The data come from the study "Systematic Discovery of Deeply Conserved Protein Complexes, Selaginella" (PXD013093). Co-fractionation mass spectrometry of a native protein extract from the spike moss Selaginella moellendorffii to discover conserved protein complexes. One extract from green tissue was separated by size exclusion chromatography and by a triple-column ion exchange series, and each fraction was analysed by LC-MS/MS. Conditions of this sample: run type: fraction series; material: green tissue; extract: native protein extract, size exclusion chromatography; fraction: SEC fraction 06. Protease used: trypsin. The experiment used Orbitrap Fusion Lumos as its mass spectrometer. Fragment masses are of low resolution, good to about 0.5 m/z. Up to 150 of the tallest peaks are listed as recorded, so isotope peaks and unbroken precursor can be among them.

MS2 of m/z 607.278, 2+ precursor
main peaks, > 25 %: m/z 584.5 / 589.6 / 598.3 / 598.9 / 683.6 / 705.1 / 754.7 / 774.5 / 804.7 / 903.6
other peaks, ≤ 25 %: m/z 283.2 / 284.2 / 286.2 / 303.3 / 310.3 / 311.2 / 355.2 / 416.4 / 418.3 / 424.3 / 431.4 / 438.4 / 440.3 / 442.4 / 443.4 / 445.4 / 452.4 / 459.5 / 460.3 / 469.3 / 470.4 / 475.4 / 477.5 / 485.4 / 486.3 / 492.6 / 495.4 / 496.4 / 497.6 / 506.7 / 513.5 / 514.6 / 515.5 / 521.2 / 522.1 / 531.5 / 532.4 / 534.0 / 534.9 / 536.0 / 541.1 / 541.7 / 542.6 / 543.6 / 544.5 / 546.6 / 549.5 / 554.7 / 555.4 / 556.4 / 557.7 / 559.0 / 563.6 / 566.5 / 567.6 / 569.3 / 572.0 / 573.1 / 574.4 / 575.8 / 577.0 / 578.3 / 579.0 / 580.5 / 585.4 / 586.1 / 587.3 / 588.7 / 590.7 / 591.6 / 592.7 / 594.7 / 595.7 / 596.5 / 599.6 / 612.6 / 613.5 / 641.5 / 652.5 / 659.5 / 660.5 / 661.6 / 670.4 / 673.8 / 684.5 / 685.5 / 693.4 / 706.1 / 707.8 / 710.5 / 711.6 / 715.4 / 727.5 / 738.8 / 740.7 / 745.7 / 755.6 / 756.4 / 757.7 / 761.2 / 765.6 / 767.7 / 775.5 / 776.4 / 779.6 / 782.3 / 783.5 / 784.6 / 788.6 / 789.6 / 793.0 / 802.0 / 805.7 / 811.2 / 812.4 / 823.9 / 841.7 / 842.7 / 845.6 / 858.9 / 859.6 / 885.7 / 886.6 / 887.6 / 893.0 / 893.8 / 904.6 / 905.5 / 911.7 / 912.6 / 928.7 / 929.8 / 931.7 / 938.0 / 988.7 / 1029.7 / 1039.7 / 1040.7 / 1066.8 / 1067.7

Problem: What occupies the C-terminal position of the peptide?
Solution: Arginine, R.

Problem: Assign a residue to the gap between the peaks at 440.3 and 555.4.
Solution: Here the gap is 115.1, a match for aspartate (D) with its residue mass of 115.0.

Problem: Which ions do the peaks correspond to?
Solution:
  598.3 prec-18^2+
  903.6 y7
  774.5 y6
  904.6 y7 iso1
  283.2 a2
  659.5 y5
  775.5 y6 iso1
  311.2 b2
  534.0 y8^2+
  431.4 y3
  911.7 b7
  555.4 b4
  544.5 y4
  440.3 b3
  303.3 y2
  783.5 b6
  670.4 b5
  660.5 y5 iso1
  912.6 b7 iso1
  556.4 b4 iso1
  784.6 b6 iso1

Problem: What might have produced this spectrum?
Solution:
  FYEDDLQQR [0.99]